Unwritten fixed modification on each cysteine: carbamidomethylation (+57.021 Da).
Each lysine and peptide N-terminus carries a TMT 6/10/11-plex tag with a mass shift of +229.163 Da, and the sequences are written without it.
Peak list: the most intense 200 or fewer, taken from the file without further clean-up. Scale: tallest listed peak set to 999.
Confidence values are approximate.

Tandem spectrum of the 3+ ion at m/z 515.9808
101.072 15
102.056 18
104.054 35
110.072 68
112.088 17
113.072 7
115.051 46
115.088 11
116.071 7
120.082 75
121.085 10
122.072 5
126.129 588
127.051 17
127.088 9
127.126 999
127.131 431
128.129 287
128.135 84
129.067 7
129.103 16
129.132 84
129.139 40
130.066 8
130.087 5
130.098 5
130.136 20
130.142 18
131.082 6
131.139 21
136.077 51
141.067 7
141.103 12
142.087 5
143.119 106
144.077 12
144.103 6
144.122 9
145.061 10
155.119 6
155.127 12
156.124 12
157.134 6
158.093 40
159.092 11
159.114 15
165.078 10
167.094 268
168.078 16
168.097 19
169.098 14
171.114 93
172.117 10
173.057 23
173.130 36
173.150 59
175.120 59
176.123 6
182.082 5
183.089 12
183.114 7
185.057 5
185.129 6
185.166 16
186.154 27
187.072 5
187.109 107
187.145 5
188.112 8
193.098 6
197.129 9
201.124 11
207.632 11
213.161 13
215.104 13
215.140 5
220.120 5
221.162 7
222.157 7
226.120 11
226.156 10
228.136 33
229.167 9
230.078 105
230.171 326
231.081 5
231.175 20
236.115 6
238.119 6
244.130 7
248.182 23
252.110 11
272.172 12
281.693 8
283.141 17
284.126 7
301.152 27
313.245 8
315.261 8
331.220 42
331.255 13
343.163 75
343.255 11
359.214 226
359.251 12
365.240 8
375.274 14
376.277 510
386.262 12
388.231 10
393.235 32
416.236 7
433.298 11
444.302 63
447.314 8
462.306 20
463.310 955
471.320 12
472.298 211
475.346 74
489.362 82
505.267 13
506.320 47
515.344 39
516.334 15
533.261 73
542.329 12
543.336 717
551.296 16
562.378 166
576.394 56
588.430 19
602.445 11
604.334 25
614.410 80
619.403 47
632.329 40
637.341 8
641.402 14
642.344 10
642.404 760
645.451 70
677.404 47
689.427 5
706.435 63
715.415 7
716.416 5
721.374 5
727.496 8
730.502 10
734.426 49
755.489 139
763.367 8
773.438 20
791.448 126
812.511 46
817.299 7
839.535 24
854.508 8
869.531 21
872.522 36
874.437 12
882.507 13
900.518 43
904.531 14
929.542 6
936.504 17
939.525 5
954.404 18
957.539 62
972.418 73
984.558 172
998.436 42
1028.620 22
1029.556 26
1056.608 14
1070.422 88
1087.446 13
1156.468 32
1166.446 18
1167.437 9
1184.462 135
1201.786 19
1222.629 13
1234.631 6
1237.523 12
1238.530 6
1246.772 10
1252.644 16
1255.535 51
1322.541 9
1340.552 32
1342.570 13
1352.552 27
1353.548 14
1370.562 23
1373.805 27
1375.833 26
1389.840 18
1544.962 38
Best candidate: EIAVLGGDVSK (0.99)
Precursor mass error: +1.7 ppm | Bond coverage: 10 of 10 | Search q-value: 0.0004 | Order not shown by the fragments: none
Matched peaks:
m/z 127.126: reporter
m/z 463.310: y2
m/z 642.404: b4
m/z 543.336: b3
m/z 126.129: reporter
m/z 376.277: y1
m/z 127.131: reporter
m/z 230.171: intact tag
m/z 128.129: reporter
m/z 359.214: b1
m/z 472.298: b2
m/z 984.558: b8
m/z 562.378: y3
m/z 755.489: b5
m/z 791.448: y6
m/z 187.109: VS internal
m/z 143.119: AV-CO internal
m/z 230.078: GGD internal
m/z 171.114: AV internal
m/z 129.132: reporter
m/z 128.135: reporter
m/z 614.410: a4
m/z 343.163: LGGD internal
m/z 444.302: a2
m/z 734.426: y5
m/z 677.404: y4
m/z 812.511: b6
m/z 115.051: GG internal
m/z 331.220: a1
m/z 129.139: reporter
m/z 228.136: LGG internal
m/z 173.057: GD internal
m/z 131.139: reporter
m/z 869.531: b7
m/z 130.136: reporter
m/z 231.175: intact tag M+1
m/z 773.438: y6-H2O
m/z 130.142: reporter
m/z 102.056: immonium E
m/z 185.166: VL-CO internal
m/z 159.114: VS-CO internal
m/z 169.098: VS-H2O internal
m/z 904.531: y7
m/z 213.161: VL internal
m/z 215.104: DV internal
m/z 359.251: y1-NH3
m/z 172.117: AV internal M+1
m/z 145.061: GD-CO internal
m/z 144.122: AV-CO internal M+1
m/z 727.496: a5
m/z 281.693: y3^2+
m/z 188.112: VS internal M+1
m/z 185.129: IA internal
m/z 157.134: IA-CO internal
m/z 231.081: GGD internal M+1

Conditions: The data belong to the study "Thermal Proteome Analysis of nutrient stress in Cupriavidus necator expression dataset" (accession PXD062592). Taxonomy: Cupriavidus necator H16. Recorded for this sample: strain: H16; material: cells. Cleavage enzyme: trypsin. Spectra from Q Exactive. Charge deconvolution was applied to those fragments whose charge was readable.